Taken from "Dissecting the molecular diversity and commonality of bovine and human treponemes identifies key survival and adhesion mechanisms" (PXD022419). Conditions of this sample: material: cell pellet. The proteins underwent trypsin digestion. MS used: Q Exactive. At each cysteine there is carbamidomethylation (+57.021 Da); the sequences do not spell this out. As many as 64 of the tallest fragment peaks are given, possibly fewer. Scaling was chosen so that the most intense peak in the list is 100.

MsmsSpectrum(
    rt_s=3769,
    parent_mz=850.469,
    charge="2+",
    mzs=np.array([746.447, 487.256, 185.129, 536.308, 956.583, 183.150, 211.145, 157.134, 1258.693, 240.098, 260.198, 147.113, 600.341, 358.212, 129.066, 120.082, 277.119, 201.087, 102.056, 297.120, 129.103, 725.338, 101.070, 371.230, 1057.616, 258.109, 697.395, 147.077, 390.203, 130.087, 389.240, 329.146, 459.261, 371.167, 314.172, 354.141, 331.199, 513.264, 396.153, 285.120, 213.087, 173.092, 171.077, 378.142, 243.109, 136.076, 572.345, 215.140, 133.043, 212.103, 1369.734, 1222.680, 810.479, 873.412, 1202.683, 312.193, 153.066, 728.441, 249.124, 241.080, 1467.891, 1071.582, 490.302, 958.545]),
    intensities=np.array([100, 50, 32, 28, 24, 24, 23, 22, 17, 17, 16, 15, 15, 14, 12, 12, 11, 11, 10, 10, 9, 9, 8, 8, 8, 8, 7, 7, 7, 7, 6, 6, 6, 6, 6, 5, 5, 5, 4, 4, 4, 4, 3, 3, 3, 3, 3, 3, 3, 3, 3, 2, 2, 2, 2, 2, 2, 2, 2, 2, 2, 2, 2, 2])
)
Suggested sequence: LAEQGGSTPIPIFEIK
Est. probability: 0.99
Calculated mass: 1698.9192 Da
Explained intensity: 78%
Source protein: Cof-like hydrolase (FUT82_11570, A0A0B7GVP6)
Order not shown by the fragments: L1-A2, Q4-T8, P9-I10, P11-I12
Peak annotations: {"immonium Q": 101.070, "immonium E": 102.056, "immonium F": 120.082, "y1-H2O": 129.103, "y1-NH3": 130.087, "y1": 147.113, "a2": 157.134, "internal AE-CO": 173.092, "internal PI-CO": 183.150, "b2": 185.129, "internal AE": 201.087, "internal PI": 211.145, "internal EQ-H2O": 240.098, "internal QGG": 243.109, "internal FE-CO": 249.124, "internal EQ": 258.109, "y2": 260.198, "internal FE": 277.119, "internal TPI": 312.193, "b3": 314.172, "internal AEQ": 329.146, "internal PIF": 358.212, "y3-H2O": 371.230, "y3": 389.240, "internal IFE": 390.203, "internal PIFE": 487.256, "y4": 536.308, "internal PIFEI": 600.341, "internal PIPIFE": 697.395, "y6-H2O": 728.441, "y6": 746.447, "y8": 956.583, "y13-NH3": 1369.734}